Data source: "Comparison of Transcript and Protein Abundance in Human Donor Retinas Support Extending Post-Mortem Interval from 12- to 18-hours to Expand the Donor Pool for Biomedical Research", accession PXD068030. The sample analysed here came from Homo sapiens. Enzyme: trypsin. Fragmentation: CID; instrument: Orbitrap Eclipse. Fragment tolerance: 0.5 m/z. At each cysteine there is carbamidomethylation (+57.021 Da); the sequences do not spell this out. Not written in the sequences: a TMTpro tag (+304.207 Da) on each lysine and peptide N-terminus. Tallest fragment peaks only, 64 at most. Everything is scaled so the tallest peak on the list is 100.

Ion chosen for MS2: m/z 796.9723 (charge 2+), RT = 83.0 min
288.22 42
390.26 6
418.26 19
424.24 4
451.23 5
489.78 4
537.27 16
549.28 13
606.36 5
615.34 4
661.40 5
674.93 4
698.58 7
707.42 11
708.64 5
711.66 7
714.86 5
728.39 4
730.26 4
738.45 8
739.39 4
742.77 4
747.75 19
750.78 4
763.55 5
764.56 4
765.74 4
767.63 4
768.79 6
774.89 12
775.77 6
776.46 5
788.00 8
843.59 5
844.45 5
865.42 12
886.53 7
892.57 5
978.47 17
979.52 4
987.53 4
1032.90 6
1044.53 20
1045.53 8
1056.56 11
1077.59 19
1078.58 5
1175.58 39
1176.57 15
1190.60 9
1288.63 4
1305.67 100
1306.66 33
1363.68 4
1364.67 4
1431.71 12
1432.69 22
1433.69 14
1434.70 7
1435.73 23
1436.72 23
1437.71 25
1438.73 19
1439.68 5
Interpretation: LMGTSALVLDLR, 99%
Modified residues: only the fixed ones
Calculated mass: 1591.9292 Da
Share of listed intensity explained: 55%
Termini: one end was not made by the enzyme
Fragment matches: y(2) 288.22, a(1) 390.26, b(1) 418.26, b(2) 549.28, b(3) 606.36, y(5) 615.34, b(4) 707.42, y(6) 728.39, b(5)-H2O 776.46, prec-H2O++ 788.00, b(6) 865.42, y(8) 886.53, b(7) 978.47, b(7) isotope 979.52, y(9) 987.53, y(10) 1044.53, y(10) isotope 1045.53, b(8) 1077.59, b(8) isotope 1078.58, y(11) 1175.58, y(11) isotope 1176.57, b(9) 1190.60, b(10)-NH3 1288.63, b(10) 1305.67, b(10) isotope 1306.66